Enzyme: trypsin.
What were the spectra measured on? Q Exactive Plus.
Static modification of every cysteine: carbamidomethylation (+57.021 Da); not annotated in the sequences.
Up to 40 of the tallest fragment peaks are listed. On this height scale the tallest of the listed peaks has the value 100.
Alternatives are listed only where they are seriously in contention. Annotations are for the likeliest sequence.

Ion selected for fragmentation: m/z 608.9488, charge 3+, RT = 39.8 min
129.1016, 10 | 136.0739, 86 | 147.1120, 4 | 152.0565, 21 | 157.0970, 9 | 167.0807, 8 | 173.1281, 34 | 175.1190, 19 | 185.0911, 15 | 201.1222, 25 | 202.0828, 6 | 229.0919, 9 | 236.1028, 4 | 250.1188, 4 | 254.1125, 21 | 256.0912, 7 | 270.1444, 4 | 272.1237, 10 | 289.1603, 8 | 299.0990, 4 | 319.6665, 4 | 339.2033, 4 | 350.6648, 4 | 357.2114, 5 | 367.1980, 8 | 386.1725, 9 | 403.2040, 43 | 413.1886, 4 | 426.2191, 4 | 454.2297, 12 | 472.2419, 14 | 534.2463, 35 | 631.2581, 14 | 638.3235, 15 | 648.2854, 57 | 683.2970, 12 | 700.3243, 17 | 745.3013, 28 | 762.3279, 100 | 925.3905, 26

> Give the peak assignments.
y1 +R: 175.1190
y2 +N: 289.1603
y3 +N: 403.2040
y4 +M: 534.2463
y5 +N: 648.2854
y6 +N: 762.3279
y7 +Y: 925.3905
b2 +IS: 201.1222
b5 +PSS: 472.2419
y3-NH3: 386.1725
y5-NH3: 631.2581
y6-NH3: 745.3013
b4-H2O: 367.1980
b5-H2O: 454.2297
a2: 173.1281
int SP-CO: 157.0970
int SP-H2O: 167.0807
int SP: 185.0911
int SN: 202.0828
int NN: 229.0919
int SPS-H2O: 254.1125
int SPS: 272.1237
immonium Y: 136.0739

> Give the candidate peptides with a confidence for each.
ISPSSLSNNYNNMNNR (99%)

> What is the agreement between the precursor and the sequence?
Calc. m/z 608.9480, error +1.4 ppm.